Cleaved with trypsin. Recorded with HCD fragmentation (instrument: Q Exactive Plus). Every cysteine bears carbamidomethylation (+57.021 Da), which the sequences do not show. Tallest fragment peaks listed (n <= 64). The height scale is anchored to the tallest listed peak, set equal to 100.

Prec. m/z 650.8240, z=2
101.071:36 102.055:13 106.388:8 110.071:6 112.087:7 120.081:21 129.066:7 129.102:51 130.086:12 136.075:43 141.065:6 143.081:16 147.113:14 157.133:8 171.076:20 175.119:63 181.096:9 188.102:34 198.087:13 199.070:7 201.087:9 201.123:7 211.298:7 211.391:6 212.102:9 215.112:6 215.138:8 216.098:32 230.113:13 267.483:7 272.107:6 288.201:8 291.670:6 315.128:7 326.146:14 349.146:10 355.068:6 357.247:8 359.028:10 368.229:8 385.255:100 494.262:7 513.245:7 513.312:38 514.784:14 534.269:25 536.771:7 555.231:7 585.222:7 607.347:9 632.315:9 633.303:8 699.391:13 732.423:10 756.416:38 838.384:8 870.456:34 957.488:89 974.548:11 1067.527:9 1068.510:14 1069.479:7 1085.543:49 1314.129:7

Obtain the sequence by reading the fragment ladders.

The precursor ion at m/z 650.8240 carries charge 2+, so its neutral mass is 1299.633 Da.

Series: y; read from: C-terminus; start: water plus a proton (19.018):
y1 175.119: +156.101 = R
y2 288.201: +113.082 = L/I
y3 385.255: +97.054 = P
y4 513.312: +128.057 = Q
y5 699.391: +186.079 = W
y6 756.416: +57.025 = G
y7 870.456: +114.040 = N
y8 957.488: +87.032 = S
y9 1085.543: +128.055 = Q
From the final y ion to the full peptide (MH+): 215.10 = a gap consistent with N + T, or Q + S

The steps fix [215.10 Da]QSNGWQPLR, where a mass stands for residues that they leave open. Mass does not tell L from I, so L stands for either.

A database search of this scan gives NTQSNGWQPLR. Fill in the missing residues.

215.10 Da is NT, whose residues add up to 215.091.
Peptide mass: 1299.632 Da (calculated).

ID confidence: 0.99
Interpreted peaks:
* 175.119 = y1
* 288.201 = y2
* 385.255 = y3
* 513.312 = y4
* 699.391 = y5
* 756.416 = y6
* 870.456 = y7
* 957.488 = y8
* 1085.543 = y9
* 216.098 = b2
* 368.229 = y3-NH3
* 1067.527 = y9-H2O
* 1068.510 = y9-NH3
* 534.269 = y9-H2O++
* 198.087 = b2-H2O
* 199.070 = b2-NH3
* 326.146 = b3-H2O
* 585.222 = b6-NH3
* 188.102 = a2
* 212.102 = internal TQ-H2O
* 230.113 = internal TQ
* 101.071 = Imm-Q
* 112.087 = Imm-R-NH3